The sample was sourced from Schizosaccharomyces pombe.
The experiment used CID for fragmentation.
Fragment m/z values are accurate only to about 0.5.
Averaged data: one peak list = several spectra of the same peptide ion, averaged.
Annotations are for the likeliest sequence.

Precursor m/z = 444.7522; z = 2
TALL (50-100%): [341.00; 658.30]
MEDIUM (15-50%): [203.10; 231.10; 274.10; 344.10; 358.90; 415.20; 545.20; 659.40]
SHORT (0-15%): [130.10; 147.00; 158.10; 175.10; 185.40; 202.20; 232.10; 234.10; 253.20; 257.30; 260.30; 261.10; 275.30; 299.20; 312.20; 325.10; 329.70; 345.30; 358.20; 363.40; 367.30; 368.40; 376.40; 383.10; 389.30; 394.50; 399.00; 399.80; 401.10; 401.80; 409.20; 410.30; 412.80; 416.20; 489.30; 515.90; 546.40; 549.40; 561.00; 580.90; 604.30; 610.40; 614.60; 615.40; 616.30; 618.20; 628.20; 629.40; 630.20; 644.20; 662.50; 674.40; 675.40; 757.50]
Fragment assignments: 175.10: y1 | 274.10: y2 | 545.20: y5 | 658.30: y6 | 231.10: b2 | 344.10: b3 | 615.40: b6 | 158.10: y1-17 | 203.10: a2 | 415.20: a4 | 616.30: b6+i | 659.40: y6+i
Assignment: MVLVGDVR
Confidence: firm
Chemical formula: C38H69N11O11S; Theoretical neutral mass: 887.4899 Da; Matched intensity: 54%; Organism: Schizosaccharomyces pombe